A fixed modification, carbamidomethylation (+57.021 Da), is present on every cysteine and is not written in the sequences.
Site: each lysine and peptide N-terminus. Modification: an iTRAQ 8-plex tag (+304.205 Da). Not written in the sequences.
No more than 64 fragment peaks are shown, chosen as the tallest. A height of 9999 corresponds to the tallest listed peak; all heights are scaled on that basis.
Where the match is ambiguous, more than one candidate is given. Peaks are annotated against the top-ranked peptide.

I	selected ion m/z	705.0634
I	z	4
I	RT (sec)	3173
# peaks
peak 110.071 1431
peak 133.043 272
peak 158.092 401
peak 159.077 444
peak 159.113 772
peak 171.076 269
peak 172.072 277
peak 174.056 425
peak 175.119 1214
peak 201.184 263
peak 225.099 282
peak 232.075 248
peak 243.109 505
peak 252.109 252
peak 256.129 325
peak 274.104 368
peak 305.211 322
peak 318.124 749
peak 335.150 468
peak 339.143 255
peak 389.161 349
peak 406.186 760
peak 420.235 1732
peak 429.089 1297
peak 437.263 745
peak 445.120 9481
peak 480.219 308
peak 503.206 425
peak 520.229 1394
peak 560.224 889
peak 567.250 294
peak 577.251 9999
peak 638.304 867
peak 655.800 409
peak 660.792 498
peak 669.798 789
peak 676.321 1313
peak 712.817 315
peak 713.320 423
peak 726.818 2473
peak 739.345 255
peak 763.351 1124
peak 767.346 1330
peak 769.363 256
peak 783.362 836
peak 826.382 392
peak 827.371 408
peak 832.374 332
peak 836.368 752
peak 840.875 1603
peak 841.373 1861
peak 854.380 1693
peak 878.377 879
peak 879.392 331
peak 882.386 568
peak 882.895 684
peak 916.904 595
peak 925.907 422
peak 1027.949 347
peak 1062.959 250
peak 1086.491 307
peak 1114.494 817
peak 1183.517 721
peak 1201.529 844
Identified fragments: y1+ (175.119); y2+ (335.150); y3+ (406.186); y4+ (520.229); y5+ (577.251); y6+ (676.321); y7+ (763.351); y8+ (878.377); b1+ (420.235); b2+ (638.304); b3+ (767.346); b4+ (854.380); b6+ (1114.494); b7+ (1201.529); b8++ (669.798); b9++ (726.818); b10++ (783.362); b11++ (840.875); b15++ (1027.949); y1-NH3+ (158.092); y2-NH3+ (318.124); y3-NH3+ (389.161); y4-NH3+ (503.206); y4-NH3++ (252.109); y5-NH3+ (560.224); b4-H2O+ (836.368); b7-H2O+ (1183.517); b8-H2O++ (660.792); b12-H2O++ (882.386); b12-NH3++ (882.895); b13-H2O++ (925.907); b16-NH3++ (1062.959); a4+ (826.382); a6+ (1086.491); internal SA (159.077); internal GN (172.072); internal SH (225.099); internal AC (232.075); internal GNA (243.109); internal SAD (274.104); internal SHN (339.143); internal HNLD (480.219); imm H (110.071); imm C(cam) (133.043); intact tag (305.211); b11++ iso1 (841.373); y8+ iso1 (879.392)
Likeliest peptide: DW(+31.99)ESPYSHNLDTSADSVGNACR
Estimated probability: 0.90
Alternatives: -
Precursor mass error: -0.2 ppm | Intensity explained: 73% | Bond coverage: 18 of 21 | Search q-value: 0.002 | Precursor neutral mass: 2816.224 Da | Residues whose order the peaks leave open: P5-Y6, T12-A14

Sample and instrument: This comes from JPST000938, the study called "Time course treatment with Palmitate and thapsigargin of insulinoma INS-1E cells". Sampled organism(s): Rattus rattus. Sample conditions: material: INS-1E insulinoma cells; strain: INS-1E. The sample was digested using trypsin. Fragmentation: HCD; instrument: LTQ Orbitrap Velos.